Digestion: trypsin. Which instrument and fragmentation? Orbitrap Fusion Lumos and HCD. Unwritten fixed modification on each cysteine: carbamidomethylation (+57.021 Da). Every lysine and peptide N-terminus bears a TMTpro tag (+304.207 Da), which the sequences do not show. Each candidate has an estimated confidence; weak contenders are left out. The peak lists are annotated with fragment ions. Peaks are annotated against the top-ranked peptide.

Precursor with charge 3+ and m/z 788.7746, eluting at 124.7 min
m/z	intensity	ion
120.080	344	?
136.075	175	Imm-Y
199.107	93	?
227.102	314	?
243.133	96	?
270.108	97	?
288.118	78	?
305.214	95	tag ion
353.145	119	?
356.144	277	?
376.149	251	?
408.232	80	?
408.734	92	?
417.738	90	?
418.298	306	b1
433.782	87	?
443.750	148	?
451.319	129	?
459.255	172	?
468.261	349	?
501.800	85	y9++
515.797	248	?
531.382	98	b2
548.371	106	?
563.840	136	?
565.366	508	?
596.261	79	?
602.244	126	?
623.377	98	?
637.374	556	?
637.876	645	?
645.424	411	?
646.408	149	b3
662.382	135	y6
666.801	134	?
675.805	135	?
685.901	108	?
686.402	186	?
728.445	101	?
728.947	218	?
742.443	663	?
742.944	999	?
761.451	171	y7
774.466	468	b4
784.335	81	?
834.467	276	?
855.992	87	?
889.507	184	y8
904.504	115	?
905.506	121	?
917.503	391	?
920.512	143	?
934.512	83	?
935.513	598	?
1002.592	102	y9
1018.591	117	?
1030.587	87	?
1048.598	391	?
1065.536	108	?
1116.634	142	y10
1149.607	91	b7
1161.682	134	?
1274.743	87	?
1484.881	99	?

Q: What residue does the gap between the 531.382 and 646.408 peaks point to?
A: The difference is 115.026, which corresponds to aspartate (D), residue mass 115.027.

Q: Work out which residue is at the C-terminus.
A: Arginine, written R.

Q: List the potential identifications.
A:
1. ILDQPYDVNLQVTSVLSR [almost certain]

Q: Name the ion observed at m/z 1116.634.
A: m/z 1116.634, ion y10, the last 10 residues (NLQVTSVLSR), charge 1+.